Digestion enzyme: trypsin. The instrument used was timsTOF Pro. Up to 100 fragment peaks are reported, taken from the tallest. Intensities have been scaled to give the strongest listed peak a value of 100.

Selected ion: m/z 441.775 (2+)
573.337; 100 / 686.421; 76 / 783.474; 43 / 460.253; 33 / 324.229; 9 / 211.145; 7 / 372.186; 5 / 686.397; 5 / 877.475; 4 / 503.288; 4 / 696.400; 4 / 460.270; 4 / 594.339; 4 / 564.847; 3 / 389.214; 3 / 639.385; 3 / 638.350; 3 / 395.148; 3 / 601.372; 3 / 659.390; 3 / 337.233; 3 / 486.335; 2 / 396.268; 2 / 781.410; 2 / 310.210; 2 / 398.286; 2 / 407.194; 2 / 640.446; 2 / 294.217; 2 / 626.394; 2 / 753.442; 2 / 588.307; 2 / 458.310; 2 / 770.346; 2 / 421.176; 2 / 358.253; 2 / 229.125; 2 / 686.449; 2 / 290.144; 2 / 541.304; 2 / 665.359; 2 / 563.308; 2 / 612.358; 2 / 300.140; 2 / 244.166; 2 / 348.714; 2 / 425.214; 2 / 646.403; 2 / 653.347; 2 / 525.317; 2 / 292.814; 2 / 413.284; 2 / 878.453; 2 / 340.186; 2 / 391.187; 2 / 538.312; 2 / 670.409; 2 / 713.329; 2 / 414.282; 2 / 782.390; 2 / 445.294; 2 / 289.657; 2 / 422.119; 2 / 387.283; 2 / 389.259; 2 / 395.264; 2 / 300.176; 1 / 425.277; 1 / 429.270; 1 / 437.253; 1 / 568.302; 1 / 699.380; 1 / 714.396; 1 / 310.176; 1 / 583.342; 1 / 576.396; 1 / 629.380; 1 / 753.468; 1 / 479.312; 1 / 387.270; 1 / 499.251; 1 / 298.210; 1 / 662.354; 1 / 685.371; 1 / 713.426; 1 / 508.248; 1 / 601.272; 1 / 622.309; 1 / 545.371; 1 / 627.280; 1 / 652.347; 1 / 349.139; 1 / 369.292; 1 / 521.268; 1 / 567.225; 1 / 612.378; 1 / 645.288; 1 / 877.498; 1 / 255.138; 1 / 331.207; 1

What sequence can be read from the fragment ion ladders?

Neutral mass 881.535 Da (precursor m/z 441.775, 2+).

The y series goes from the C-terminus, and its starting value is water plus a proton (19.018):
y2 290.144: +271.126 = a gap, perhaps D + R
y3 389.214: +99.070 = V
y4 460.253: +71.039 = A
y5 573.337: +113.084 = L/I
y6 686.421: +113.084 = L/I
y7 783.474: +97.053 = P
From the end of the y ladder to the whole peptide (MH+): 99.07 = V

The steps fix VPLLAV{271.126}, where a mass stands for residues that they leave open. I and L are not distinguished.

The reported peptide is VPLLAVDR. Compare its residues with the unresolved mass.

271.126: DR, 271.128 by calculation
Total: 881.533 Da calculated, 881.535 Da from the precursor.

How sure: 99%
What each peak is:
| m/z | ion |
|---|---|
| 211.145 | internal PL |
| 290.144 | y2 |
| 310.210 | b3 |
| 324.229 | internal PLL |
| 372.186 | y3-NH3 |
| 389.214 | y3 |
| 395.264 | internal PLLA |
| 460.253 | y4 |
| 573.337 | y5 |
| 686.421 | y6 |
| 783.474 | y7 |